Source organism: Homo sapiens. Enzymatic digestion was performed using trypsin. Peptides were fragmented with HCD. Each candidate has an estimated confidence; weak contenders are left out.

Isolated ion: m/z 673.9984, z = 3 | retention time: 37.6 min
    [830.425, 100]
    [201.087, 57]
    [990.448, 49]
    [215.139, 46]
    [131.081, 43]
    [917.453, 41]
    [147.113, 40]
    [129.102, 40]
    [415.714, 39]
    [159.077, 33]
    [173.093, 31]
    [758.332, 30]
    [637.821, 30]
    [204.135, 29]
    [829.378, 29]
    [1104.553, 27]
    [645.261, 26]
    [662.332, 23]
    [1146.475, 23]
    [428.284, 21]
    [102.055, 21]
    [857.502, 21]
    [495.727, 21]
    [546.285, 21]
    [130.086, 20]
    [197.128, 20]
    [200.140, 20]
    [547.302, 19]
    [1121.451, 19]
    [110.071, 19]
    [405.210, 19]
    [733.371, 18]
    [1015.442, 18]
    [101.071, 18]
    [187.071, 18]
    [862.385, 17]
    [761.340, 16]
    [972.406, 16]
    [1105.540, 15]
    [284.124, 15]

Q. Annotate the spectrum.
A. 147.113 [y1]; 204.135 [y2]; 547.302 [y5]; 662.332 [y6]; 733.371 [y7]; 830.425 [y8]; 415.714 [y8(2+)]; 917.453 [y9]; 159.077 [b2]; 761.340 [b7]; 862.385 [b8]; 990.448 [b9]; 495.727 [b9(2+)]; 129.102 [y1-H2O]; 130.086 [y1-NH3]; 131.081 [a2]; 173.093 [internal AE-CO]; 187.071 [internal AD]; 197.128 [internal LT-H2O]; 201.087 [internal AE]; 215.139 [internal LT]; 284.124 [internal PAD]; 101.071 [imm(Q)]; 102.055 [imm(E)]

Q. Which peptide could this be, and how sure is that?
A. SAETRESTQLSPADLTEGK (very high, 99%)

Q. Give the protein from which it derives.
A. RNA cytosine C(5)-methyltransferase NSUN2 (NSUN2, Q08J23), residues 446 to 464.

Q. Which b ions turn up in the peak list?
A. b2, b7, b8 and b9.